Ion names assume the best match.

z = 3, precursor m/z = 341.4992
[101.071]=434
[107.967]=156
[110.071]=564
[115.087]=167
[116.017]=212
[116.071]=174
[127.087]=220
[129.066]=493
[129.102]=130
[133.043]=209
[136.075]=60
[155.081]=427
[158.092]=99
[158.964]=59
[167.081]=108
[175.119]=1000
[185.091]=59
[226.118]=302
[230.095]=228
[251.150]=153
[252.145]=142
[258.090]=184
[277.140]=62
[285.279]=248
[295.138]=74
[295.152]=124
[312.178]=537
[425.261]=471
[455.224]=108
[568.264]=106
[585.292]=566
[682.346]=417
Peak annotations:
101.071 internal GA-CO
110.071 immonium H
127.087 a(2)
129.066 internal GA
133.043 immonium C(cam)
155.081 b(2)
158.092 y(1)-NH3
175.119 y(1)
226.118 b(3)
230.095 internal PC(cam)-CO
251.150 internal LH
258.090 internal PC(cam)
295.152 y(2)-NH3
312.178 y(2)
425.261 y(3)
568.264 y(4)-NH3
585.292 y(4)
682.346 y(5)
Best match: PGADPC(cam)LHR 99%
Formula: C42H67N15O13S
Theoretical neutral mass: 1021.4763 Da
Backbone bonds with an ion: 7 of 8
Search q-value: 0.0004
Source protein: Pro-epidermal growth factor (Egf, P07522)
Species: Rattus norvegicus
Residues whose order the peaks leave open: P1-G2

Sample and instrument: The sample derives from Rattus norvegicus. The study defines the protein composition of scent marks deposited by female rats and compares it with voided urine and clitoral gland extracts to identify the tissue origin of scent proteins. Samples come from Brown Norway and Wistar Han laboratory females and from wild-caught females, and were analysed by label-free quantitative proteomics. Recorded for this sample: method: nanoLC-MS/MS, data-dependent acquisition, label-free. Digested with trypsin.